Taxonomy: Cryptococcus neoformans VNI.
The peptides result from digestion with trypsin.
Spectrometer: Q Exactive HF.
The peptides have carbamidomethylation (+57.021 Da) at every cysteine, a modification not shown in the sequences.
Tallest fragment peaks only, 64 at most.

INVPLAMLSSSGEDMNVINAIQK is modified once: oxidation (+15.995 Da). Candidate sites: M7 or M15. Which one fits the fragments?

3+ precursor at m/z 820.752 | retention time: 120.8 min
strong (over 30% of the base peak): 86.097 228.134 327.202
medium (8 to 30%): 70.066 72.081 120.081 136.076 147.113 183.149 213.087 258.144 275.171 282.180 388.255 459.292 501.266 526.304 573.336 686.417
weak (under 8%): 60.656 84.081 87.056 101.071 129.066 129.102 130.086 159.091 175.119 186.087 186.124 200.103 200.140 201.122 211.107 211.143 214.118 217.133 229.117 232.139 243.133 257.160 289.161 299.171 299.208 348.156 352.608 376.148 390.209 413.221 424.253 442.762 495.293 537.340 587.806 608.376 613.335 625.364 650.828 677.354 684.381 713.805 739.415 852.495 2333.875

Ion(s) b7 at 739.415 and b8 at 852.495: match for M15, no match for M7. M15 bears the modification, and the peptide is INVPLAMLSSSGEDM[Oxidation]NVINAIQK.

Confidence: 99%
Ions assigned: P immonium 70.066 | V immonium 72.081 | K-NH3 immonium 84.081 | L/I immonium 86.097 | N immonium 87.056 | Q immonium 101.071 | y1-H2O 129.102 | y1-NH3 130.086 | y1 147.113 | internal PL-CO 183.149 | internal NA 186.087 | internal NV-CO 186.124 | a2 200.140 | internal LS 201.122 | b2-NH3 211.107 | internal PL 211.143 | internal NV 214.118 | b2 228.134 | y2-H2O 257.160 | y2-NH3 258.144 | y2 275.171 | internal PLA 282.180 | internal INA 299.171 | a3 299.208 | b3 327.202 | y3 388.255 | internal PLAM 413.221 | b4 424.253 | y4 459.292 | internal PLAML 526.304 | b5 537.340 | y5 573.336 | b6 608.376 | internal PLAMLS 613.335 | y6 686.417 | b7 739.415 | b8 852.495